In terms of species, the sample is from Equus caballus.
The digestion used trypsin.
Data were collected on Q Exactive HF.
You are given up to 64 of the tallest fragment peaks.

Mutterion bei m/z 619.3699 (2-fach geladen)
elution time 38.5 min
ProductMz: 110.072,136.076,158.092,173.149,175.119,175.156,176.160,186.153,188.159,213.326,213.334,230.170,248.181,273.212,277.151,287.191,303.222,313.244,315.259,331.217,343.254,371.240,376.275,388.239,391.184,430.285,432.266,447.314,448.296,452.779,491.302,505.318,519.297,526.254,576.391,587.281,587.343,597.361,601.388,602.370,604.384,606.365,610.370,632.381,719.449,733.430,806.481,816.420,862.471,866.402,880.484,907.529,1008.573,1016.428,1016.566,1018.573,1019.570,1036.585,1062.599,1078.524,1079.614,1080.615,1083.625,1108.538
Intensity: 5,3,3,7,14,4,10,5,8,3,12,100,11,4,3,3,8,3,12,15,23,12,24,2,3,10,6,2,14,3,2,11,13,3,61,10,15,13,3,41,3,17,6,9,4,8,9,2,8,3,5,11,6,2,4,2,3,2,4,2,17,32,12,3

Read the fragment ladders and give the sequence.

The precursor is at m/z 619.3699, its charge is 2+, and its neutral mass is 1236.725 Da.

We read the y series from the C-terminus, starting from water plus a proton (19.018):
y1 376.275: +357.257 = K(+229.16)
y2 505.318: +129.043 = E
y3 606.365: +101.047 = T
y4 719.449: +113.084 = L/I
y5 806.481: +87.032 = S
y6 907.529: +101.048 = T
Step from the last y ion to MH+: 330.20 = T with the terminal +229.16

Reading the b ions from the N-terminus, with a proton (1.007) as the start:
b1 331.217: +330.210 = T with the terminal +229.16
b2 432.266: +101.049 = T
b3 519.297: +87.031 = S
b4 632.381: +113.084 = L/I
b5 733.430: +101.049 = T
b6 862.471: +129.041 = E
Last b ion to MH+ minus water: 357.25 = K(+229.16)

Record: peptide [+229.1629]-TTSITEK[+229.1629], matched; mass 1236.733 Da, calculated. These steps cannot tell L from I.

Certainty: 99%
What each peak is: 230.170 is tag ion | 303.222 is a_1 | 331.217 is b_1 | 376.275 is y_1 | 432.266 is b_2 | 491.302 is a_3 | 505.318 is y_2 | 519.297 is b_3 | 604.384 is a_4 | 606.365 is y_3 | 610.370 is precursor-H2O^2+ | 632.381 is b_4 | 719.449 is y_4 | 733.430 is b_5 | 806.481 is y_5 | 862.471 is b_6 | 907.529 is y_6